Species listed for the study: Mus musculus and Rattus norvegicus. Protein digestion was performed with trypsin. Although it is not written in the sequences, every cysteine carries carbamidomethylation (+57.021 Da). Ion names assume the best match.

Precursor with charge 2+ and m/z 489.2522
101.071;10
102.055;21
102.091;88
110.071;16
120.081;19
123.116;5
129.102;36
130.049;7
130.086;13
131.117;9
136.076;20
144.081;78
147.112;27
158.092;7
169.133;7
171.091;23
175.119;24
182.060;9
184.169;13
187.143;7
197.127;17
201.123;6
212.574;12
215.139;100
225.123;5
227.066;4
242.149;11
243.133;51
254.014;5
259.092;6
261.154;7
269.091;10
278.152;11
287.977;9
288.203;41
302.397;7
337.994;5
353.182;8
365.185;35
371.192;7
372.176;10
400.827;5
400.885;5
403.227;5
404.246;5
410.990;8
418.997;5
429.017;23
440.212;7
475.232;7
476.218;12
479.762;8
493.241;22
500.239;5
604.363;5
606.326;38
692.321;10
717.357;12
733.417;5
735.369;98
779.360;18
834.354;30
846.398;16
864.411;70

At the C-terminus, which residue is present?
K, that is, lysine.

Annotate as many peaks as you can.
147.112 y1 +K, 278.152 y2 +M, 365.185 y3 +S, 493.241 y4 +Q, 606.326 y5 +L, 735.369 y6 +E, 864.411 y7 +E, 243.133 b2 +LE, 372.176 b3 +E, 129.102 y1-H2O, 130.086 y1-NH3, 475.232 y4-H2O, 476.218 y4-NH3, 717.357 y6-H2O, 846.398 y7-H2O, 225.123 b2-H2O, 215.139 a2, 242.149 int. LQ, 259.092 int. EE, 353.182 int. ELQ-H2O, 371.192 int. ELQ, 500.239 int. EELQ, 101.071 Imm-Q, 102.055 Imm-E

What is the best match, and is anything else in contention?
LEELQSMK, 99%